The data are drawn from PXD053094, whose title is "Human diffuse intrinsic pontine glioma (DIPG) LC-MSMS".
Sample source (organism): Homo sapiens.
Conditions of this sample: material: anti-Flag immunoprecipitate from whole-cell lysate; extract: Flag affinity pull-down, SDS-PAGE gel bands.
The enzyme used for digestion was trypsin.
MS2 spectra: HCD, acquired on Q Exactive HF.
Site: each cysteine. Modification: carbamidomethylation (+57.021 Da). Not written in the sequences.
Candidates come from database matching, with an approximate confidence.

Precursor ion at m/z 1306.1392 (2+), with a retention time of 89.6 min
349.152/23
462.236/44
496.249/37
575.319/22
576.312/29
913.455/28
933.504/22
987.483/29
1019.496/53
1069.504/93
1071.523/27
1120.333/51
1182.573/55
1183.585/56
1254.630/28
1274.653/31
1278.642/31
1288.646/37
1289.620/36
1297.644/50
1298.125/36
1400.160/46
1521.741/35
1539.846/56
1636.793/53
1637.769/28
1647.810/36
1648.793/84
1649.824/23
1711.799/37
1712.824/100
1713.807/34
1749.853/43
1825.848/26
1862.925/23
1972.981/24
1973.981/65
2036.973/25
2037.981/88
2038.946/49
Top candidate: LSNFLPDLPGM[Oxidation]IDLPGSHDNSSLR (prob. 0.90)
Calculated monoisotopic mass: 2610.2748 Da | Backbone bonds with an ion: 5 of 23 | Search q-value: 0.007 | Protein: Mediator of RNA polymerase II transcription subunit 19 (MED19, A0JLT2) | Residues: 105-128 | Protein's organism: Homo sapiens | Observed mass: 2610.264 Da | Order taken from the database: L1-F4, P6-L8, P9-L14, P15-D19, N20-R24
Peak assignments:
576.312,y5+
1069.504,y10+
1711.799,y16+
2036.973,y19+
462.236,b4+
575.319,b5+
1647.810,y16-CH4SO+
1972.981,y19-CH4SO+
1183.585,b11-H2O+
1297.644,parent-NH3++
349.152,SNF internal